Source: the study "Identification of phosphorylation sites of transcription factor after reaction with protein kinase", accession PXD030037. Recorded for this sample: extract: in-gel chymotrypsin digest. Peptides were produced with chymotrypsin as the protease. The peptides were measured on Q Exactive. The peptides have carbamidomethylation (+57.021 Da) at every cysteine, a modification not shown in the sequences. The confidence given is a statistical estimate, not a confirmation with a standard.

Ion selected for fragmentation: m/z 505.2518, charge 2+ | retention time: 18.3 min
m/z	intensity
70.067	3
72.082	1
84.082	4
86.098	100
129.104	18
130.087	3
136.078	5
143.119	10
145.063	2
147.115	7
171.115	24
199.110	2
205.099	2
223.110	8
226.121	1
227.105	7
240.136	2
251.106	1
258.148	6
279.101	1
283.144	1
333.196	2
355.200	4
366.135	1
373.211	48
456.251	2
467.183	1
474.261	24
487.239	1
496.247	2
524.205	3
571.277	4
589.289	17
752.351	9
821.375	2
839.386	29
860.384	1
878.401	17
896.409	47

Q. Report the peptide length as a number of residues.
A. 9 residues in total.

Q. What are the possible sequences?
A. LGSYDTPEK (prob. 99%)

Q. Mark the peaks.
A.
147.115 → y1
373.211 → y3
474.261 → y4
589.289 → y5
752.351 → y6
839.386 → y7
896.409 → y8
171.115 → b2
258.148 → b3
129.104 → y1-H2O
130.087 → y1-NH3
355.200 → y3-H2O
456.251 → y4-H2O
571.277 → y5-H2O
821.375 → y7-H2O
878.401 → y8-H2O
240.136 → b3-H2O
143.119 → a2
496.247 → p-H2O²⁺
145.063 → internal GS
199.110 → internal TP
223.110 → internal SY-CO
227.105 → internal PE
251.106 → internal SY
279.101 → internal YD
366.135 → internal SYD
467.183 → internal SYDT
70.067 → Imm-P
84.082 → Imm-K-NH3
86.098 → Imm-L/I
136.078 → Imm-Y

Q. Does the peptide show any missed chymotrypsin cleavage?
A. Number missed: 2, directly after L1 and Y4.

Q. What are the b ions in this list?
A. b2 and b3.